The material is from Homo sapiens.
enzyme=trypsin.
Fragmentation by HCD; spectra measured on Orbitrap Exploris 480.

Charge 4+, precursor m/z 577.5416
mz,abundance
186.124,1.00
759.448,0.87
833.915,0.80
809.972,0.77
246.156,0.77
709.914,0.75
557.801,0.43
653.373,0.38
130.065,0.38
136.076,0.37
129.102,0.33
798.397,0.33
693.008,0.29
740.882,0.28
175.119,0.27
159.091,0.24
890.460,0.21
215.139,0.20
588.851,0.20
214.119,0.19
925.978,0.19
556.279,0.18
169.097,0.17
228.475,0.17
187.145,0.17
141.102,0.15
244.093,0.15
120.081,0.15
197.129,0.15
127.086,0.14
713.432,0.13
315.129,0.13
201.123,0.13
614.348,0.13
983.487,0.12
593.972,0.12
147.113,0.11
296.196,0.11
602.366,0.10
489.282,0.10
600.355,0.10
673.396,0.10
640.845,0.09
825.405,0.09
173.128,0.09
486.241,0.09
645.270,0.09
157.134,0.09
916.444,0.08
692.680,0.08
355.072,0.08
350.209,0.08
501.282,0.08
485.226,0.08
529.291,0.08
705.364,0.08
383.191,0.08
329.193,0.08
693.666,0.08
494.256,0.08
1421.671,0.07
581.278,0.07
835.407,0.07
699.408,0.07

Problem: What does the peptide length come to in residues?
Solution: A total of 21 residues.

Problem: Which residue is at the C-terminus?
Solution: Arginine, i.e. R.

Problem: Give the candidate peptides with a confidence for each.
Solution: NVQDAIADAEQRGEHALKDAR, probability 99%

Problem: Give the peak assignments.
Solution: {"186.12": "a2", "833.92": "y15²⁺", "246.16": "y2", "798.40": "y14²⁺", "740.88": "y13²⁺", "175.12": "y1", "890.46": "y16²⁺", "214.12": "b2", "925.98": "y17²⁺", "556.28": "y15³⁺", "315.13": "internal QDA", "983.49": "y18²⁺", "593.97": "y16³⁺", "602.37": "y5", "489.28": "y4", "673.40": "y6", "640.85": "y11²⁺", "825.41": "y15-NH3²⁺", "705.36": "y12²⁺", "494.26": "y13³⁺"}